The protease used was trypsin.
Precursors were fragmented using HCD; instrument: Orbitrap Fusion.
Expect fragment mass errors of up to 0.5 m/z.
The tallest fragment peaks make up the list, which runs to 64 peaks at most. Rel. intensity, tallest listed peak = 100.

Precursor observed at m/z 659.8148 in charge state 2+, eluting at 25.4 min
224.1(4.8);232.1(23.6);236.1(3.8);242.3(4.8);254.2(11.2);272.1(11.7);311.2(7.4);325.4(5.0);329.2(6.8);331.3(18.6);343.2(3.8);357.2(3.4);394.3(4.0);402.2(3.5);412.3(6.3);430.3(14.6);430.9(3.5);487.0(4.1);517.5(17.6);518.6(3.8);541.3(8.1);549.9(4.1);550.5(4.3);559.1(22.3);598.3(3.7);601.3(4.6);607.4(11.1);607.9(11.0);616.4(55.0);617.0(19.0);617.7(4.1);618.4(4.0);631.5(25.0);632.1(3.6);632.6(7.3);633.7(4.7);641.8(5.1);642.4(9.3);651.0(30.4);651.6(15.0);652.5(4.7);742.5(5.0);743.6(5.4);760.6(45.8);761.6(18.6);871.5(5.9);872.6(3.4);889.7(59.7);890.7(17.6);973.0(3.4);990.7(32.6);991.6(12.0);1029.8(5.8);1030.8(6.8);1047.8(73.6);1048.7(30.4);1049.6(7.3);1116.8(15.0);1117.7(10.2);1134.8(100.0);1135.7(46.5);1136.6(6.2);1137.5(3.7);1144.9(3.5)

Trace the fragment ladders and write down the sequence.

Precursor (2+) at m/z 659.8148: neutral mass 1317.615 Da.

Reading the y ions from the C-terminus, with water plus a proton (19.018) as the start:
y2 232.1: +213.1 = possibly G + R, or N + V (order not shown)
y3 331.3: +99.2 = V
y? 517.5: +186.2 = possibly W, or A + D, or E + G, or S + V (order not shown)
y? 631.5: +114.0 = N
y? 760.6: +129.1 = E
y? 889.7: +129.1 = E
y? 990.7: +101.0 = T
y? 1047.8: +57.1 = G
y? 1134.8: +87.0 = S
Last y ion to MH+: 183.8 = possibly A + L/I, or P + S (order not shown)

Take a proton (1.007) as the start and read the b series from the N-terminus:
b? 272.1: +271.1 = possibly D + R (order not shown)
b? 329.2: +57.1 = G
b? 1144.9: +815.7 = a gap that this step does not resolve
Subtracting water and the last b ion from MH+: 155.7 = R

Between the cleavages of b 1144.9 and y 232.1, by the precursor mass: 57.4 = G

From these steps alone: [gap 183.8]SGTEEN[gap 186.2]VGR.

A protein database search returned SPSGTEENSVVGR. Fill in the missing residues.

The gap of 183.8 is SP, calculated 184.085.
The gap of 186.2 is SV, calculated 186.100.
Total: 1317.616 Da calculated, 1317.615 Da from the precursor.

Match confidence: 0.99
Matched peaks: y2 (232.1), b3-H2O (254.2), b3 (272.1), b4-H2O (311.2), b4 (329.2), y3 (331.3), a5 (402.2), b5-H2O (412.3), b5 or y4 (430.3), y5 (517.5), y5 iso1 (518.6), b6-H2O (541.3), y11-H2O++ or b6 (559.1), y12-H2O++ (607.4), y12++ (616.4), y6 (631.5), prec-H2O++ (651.0), y7-H2O (742.5), y7-NH3 (743.6), y7 (760.6), y7 iso1 (761.6), y8 (889.7), y8 iso1 (890.7), y9 (990.7), y9 iso1 (991.6), y10-H2O (1029.8), y10 (1047.8), y10 iso1 (1048.7), y11-H2O or a12 (1116.8), y11 (1134.8), y11 iso1 (1135.7), b12 (1144.9)